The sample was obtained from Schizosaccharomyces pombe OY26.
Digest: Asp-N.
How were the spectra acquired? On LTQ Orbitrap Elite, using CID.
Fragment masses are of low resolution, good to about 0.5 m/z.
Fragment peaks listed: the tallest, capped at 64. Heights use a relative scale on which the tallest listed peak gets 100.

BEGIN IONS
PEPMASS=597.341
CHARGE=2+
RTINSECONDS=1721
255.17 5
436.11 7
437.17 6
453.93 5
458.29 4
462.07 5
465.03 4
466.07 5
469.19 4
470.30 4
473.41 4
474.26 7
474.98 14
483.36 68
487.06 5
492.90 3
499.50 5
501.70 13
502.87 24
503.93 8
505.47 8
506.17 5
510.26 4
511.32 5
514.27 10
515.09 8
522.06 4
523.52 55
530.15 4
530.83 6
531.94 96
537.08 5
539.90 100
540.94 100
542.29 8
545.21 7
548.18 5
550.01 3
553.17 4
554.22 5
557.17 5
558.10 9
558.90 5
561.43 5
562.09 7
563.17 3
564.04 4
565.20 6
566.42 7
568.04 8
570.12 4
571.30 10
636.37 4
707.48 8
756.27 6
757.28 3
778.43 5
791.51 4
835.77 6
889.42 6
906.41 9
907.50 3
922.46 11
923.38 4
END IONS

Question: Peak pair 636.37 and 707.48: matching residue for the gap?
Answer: A difference of 71.11 is observed; it matches alanine (A), residue mass 71.04.

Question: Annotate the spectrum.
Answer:
m/z 473.41: y4
m/z 636.37: y5 +Y
m/z 707.48: y6 +A
m/z 922.46: y8 +SK
m/z 539.90: y9^2+ +R
m/z 487.06: b4
m/z 558.10: b5 +A
m/z 778.43: b7 +YG
m/z 906.41: b8 +K
m/z 531.94: b9^2+ +R
m/z 255.17: b2-NH3
m/z 469.19: b4-H2O
m/z 470.30: b4-NH3
m/z 889.42: b8-NH3
m/z 907.50: b8 isotope
m/z 923.38: y8 isotope

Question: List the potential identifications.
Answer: DRSKAYGKRL
Confidence: 0.99

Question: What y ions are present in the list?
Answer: y4, y5, y6, y8 and y9.